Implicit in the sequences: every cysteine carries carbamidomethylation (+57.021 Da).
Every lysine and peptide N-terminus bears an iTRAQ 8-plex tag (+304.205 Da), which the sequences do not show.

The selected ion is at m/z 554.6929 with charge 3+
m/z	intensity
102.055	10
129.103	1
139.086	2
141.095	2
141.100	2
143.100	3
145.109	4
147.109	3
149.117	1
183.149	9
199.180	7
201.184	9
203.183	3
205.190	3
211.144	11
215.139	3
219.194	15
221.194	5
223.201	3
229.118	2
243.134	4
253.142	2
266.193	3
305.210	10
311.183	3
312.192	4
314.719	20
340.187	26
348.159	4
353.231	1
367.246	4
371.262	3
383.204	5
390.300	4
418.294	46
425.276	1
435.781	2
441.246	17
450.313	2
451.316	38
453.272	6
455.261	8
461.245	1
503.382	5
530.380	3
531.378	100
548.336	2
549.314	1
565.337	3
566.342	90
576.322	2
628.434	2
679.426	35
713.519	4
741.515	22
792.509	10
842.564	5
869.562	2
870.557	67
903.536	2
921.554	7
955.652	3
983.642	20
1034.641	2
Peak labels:
451.316,y1 +K
566.342,y2 +D
679.426,y3 +I
792.509,y4 +L
921.554,y5 +E
1034.641,y6 +L
418.294,b1 +I
531.378,b2 +L
628.434,b3 +P
741.515,b4 +L
870.557,b5 +E
983.642,b6 +L
548.336,y2-H2O
549.314,y2-NH3
903.536,y5-H2O
390.300,a1
503.382,a2
713.519,a4
842.564,a5
955.652,a6
183.149,internal-LP-CO
211.144,internal-LP
215.139,internal-LE-CO
229.118,internal-ID
243.134,internal-LE
340.187,internal-PLE
453.272,internal-LPLE
102.055,Imm-E
305.210,tag ion
Putative peptide: ILPLELIDK (prob. 0.99)
Mass error: -1.2 ppm; Backbone bonds with an ion: 8 of 8; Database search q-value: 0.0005; Protein: Sm domain-containing protein (PTTT1_LOCUS44536, A0A8J9TDE4); Protein positions: 5-13; Protein's organism: Phaeodactylum tricornutum

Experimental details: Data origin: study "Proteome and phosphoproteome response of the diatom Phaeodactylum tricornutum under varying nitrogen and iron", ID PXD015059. The sample derives from Phaeodactylum tricornutum. Sample conditions: material: cells. The proteins underwent trypsin digestion. MS used: LTQ Orbitrap Velos.